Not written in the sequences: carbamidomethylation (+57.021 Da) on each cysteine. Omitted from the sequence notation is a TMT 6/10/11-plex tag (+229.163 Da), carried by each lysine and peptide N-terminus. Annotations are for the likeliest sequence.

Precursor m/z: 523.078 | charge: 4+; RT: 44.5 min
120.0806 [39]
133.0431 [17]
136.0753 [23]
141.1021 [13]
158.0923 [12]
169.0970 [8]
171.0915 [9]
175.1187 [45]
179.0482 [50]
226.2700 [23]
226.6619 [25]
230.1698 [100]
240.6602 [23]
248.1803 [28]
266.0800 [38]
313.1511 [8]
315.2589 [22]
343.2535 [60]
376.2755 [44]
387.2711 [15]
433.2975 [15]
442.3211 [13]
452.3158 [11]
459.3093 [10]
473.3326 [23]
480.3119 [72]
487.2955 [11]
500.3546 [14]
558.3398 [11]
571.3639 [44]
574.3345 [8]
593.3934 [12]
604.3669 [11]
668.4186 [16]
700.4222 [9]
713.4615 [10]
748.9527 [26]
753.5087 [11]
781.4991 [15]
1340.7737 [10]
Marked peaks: 158.0923 (y_1-NH3), 175.1187 (y_1), 230.1698 (intact tag), 240.6602 (b_2 2+), 315.2589 (a_1), 343.2535 (b_1), 387.2711 (y_3), 452.3158 (a_2), 480.3119 (b_2), 500.3546 (y_4), 558.3398 (internal-AKE), 593.3934 (b_3), 700.4222 (y_10 2+), 713.4615 (y_6), 748.9527 (y_11 2+)
Proposed peptide: IHLPAKEENVILVR (confidence 0.99)
Modified residues: only the fixed ones
Formula: C90[13C]8H167N23[15N]2O24
Monoisotopic mass: 2088.2825 Da
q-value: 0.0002
From protein: Helicase ARIP4 (RAD54L2, Q9Y4B4)
Residues: 569-582
Organism: Homo sapiens

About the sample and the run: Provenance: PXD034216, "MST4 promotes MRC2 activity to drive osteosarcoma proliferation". The sample is from Homo sapiens. Sample conditions: strain: SaOS-2; material: osteosarcoma cells; tmt mix: MST4 overexpression and empty vector control, three replicates each. Enzymatic digestion was performed using trypsin. Which instrument and fragmentation? Orbitrap Fusion and HCD.